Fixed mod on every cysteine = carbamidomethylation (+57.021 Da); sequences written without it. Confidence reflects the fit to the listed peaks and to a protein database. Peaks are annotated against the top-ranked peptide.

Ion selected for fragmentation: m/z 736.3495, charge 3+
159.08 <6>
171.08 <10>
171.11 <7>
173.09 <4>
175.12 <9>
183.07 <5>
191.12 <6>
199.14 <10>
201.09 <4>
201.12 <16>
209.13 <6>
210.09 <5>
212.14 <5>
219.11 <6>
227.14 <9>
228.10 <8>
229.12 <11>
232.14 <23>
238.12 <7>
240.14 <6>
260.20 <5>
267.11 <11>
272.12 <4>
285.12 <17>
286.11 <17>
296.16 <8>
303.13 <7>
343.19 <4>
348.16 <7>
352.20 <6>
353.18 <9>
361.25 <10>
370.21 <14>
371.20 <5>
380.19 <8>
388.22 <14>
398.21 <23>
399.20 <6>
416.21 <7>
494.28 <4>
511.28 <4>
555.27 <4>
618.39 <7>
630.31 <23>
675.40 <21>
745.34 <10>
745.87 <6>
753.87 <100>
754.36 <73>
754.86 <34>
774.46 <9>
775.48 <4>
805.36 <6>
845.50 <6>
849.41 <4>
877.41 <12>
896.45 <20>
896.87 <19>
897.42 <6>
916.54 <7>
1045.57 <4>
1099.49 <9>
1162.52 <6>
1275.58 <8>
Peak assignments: 175.12 y1 +R; 232.14 y2 +G; 380.19 y7++; 753.87 y15++; 159.08 b2 +GT; 303.13 b4 +SG; 416.21 b5 +L; 745.34 y15-NH3++; 228.10 b3-H2O; 285.12 b4-H2O; 398.21 b5-H2O; 388.22 a5; 286.11 internal P[+15.9949]GD
Hits:
* GTSGLP[+15.9949]GDP[+15.9949]GPRGPP[+15.9949]GEP[+15.9949]GVEGR (0.30)
* GTSGLP[+15.9949]GDPGPRGP[+15.9949]P[+15.9949]GEP[+15.9949]GVEGR (0.05)
The fragments leave the site open.
Neutral mass: 2206.027 Da

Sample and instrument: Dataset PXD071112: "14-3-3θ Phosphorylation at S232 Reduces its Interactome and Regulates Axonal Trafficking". Organism: Mus musculus. Proteolysis was carried out with trypsin. Spectra from LTQ Orbitrap Velos, fragmentation method HCD.